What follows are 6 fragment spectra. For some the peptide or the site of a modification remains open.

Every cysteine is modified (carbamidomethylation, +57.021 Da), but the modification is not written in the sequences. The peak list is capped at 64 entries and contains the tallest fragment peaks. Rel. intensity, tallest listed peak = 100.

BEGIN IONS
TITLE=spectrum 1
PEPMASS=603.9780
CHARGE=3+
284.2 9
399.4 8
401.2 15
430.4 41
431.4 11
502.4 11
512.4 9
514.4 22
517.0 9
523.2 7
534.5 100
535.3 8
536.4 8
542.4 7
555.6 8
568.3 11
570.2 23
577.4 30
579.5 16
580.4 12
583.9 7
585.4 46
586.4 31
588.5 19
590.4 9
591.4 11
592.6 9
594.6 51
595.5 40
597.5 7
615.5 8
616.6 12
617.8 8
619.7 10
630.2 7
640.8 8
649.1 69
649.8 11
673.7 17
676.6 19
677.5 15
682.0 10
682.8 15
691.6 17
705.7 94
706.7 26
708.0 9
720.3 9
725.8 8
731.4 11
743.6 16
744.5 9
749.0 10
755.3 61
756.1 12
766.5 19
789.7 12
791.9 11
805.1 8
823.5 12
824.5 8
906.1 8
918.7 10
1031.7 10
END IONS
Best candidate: DSVVLTGAPFFVM[Oxidation]PTGR
Chance of being right: 0.99
Molecular formula: C82H128N20O24S; Calculated mass: 1808.9131 Da; Bond coverage: 10 of 16; Measured neutral mass: 1808.912 Da
Explained peaks: 284.2 = b3-H2O; 430.4 = y4; 431.4 = y4 isotope; 514.4 = b5; 534.5 = y9^2; 570.2 = y10^2; 577.4 = y5; 597.5 = b6-H2O; 615.5 = b6; 649.1 = y12^2; 676.6 = y6; 682.0 = b13-H2O^2; 705.7 = y13^2; 743.6 = b8; 744.5 = b8 isotope; 755.3 = y14^2; 823.5 = y7; 824.5 = y7 isotope

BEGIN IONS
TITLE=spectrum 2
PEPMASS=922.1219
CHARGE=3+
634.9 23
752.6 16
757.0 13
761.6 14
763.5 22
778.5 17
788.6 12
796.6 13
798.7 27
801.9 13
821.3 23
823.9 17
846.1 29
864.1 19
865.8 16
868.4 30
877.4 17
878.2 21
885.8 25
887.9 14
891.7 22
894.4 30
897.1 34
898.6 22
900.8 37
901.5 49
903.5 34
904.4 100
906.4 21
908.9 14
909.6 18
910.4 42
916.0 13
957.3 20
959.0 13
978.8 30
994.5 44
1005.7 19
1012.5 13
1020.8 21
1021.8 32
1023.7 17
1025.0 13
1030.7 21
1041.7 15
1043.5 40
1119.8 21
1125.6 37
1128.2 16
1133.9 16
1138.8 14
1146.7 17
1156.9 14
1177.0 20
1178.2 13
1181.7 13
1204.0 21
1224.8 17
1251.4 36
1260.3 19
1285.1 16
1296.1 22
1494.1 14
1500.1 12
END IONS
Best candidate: ESSVIYVSFGSVATMSVEQFQELAR
Chance of being right: 0.90
Molecular formula: C122H190N30O41S; Calculated mass: 2763.3425 Da; Bond coverage: 6 of 24; Measured neutral mass: 2763.344 Da
Explained peaks: 763.5 = y6; 778.5 = b7; 864.1 = b17-H2O^2; 877.4 = y16^2; 994.5 = y18^2 or b9-H2O; 1012.5 = b9; 1043.5 = y19^2; 1181.7 = y21^2; 1251.4 = b23-H2O^2; 1260.3 = b23^2

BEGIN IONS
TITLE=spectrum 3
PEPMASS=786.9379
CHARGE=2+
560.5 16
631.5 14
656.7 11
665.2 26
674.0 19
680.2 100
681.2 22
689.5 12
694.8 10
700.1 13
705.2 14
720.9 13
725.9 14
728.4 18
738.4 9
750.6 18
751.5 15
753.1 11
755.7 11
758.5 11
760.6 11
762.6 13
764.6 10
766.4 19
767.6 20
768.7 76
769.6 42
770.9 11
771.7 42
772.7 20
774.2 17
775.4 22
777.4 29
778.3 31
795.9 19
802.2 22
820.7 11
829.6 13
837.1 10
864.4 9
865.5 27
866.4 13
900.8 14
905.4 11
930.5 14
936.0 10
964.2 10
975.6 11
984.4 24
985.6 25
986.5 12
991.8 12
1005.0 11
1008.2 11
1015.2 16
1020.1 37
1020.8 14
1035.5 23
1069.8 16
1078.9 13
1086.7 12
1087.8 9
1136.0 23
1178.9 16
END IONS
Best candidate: LILM[Oxidation]TDVPGILTDR
Chance of being right: 0.90
Molecular formula: C69H121N17O22S; Calculated mass: 1571.8593 Da; Bond coverage: 4 of 13; Measured neutral mass: 1571.861 Da
Explained peaks: 560.5 = a5; 771.7 = y7; 772.7 = y7 isotope; 778.3 = parent-H2O^2; 985.6 = y9; 986.5 = y9 isotope; 1069.8 = b10; 1086.7 = y10; 1087.8 = y10 isotope

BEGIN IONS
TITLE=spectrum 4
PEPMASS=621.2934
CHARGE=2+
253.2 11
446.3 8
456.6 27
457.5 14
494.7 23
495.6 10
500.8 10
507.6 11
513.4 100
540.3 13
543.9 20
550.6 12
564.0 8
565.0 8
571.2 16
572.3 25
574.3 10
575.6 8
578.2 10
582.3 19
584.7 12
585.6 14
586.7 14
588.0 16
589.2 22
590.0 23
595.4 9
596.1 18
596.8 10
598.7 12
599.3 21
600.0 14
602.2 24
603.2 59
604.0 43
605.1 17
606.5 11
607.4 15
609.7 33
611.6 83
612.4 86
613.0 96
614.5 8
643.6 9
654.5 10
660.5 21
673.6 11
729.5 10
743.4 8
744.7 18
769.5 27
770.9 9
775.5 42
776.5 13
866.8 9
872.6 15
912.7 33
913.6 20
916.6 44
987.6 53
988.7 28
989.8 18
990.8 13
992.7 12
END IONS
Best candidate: TDIHDFGPPDK
Chance of being right: 0.99
Molecular formula: C55H80N14O19; Calculated mass: 1240.5724 Da; Bond coverage: 5 of 10; Measured neutral mass: 1240.572 Da
Explained peaks: 513.4 = y5; 571.2 = y10^2; 582.3 = b5; 612.4 = parent-H2O^2; 660.5 = y6; 729.5 = b6; 775.5 = y7; 776.5 = y7 isotope; 912.7 = y8; 913.6 = y8 isotope

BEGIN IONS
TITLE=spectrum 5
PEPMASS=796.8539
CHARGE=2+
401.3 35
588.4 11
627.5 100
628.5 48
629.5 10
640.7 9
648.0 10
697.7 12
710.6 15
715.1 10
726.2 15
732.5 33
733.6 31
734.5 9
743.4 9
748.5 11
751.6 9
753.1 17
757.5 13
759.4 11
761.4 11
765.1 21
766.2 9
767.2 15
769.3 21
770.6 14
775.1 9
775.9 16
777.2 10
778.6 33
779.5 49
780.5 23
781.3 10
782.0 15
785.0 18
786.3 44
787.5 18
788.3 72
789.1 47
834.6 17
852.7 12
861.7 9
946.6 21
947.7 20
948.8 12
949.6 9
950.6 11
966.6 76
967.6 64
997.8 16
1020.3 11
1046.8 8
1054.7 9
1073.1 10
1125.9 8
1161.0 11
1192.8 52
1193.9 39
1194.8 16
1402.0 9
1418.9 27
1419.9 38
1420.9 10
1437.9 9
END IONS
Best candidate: REDGFVFDSSYDR
Chance of being right: 0.75
Measured neutral mass: 1591.693 Da
Explained peaks: 401.3 = b3; 588.4 = b5-NH3; 627.5 = y5; 628.5 = y5 isotope; 788.3 = parent-H2O^2; 834.6 = b7-NH3; 966.6 = b8; 1192.8 = y10; 1193.9 = y10 isotope; 1418.9 = b12

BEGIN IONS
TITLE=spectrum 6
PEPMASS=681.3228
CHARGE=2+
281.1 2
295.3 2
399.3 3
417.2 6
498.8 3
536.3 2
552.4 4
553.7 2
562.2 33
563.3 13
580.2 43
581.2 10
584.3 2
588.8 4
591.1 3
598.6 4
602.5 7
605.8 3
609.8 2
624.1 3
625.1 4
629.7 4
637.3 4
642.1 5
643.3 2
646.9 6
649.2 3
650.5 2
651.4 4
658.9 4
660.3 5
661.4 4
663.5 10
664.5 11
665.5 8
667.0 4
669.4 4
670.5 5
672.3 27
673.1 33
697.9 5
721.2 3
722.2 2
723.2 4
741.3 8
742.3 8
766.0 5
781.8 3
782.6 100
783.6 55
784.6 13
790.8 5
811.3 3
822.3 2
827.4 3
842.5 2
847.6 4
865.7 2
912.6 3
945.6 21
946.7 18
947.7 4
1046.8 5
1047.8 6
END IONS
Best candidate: ADETYPYSFLR
Chance of being right: 0.90
Molecular formula: C63H88N14O20; Calculated mass: 1360.6299 Da; Bond coverage: 2 of 10; Measured neutral mass: 1360.631 Da
Explained peaks: 399.3 = b4-H2O; 417.2 = b4; 552.4 = a5; 562.2 = b5-H2O; 563.3 = b5-H2O isotope; 580.2 = b5; 581.2 = b5 isotope; 672.3 = parent-H2O^2; 782.6 = y6; 783.6 = y6 isotope; 945.6 = y7

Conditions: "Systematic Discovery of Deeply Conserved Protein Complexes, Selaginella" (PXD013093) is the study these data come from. Sample organism: Selaginella moellendorffii. Proteolysis: trypsin. Instrument used: Orbitrap Fusion Lumos. Low-resolution MS/MS; allow 0.5 m/z on fragment masses.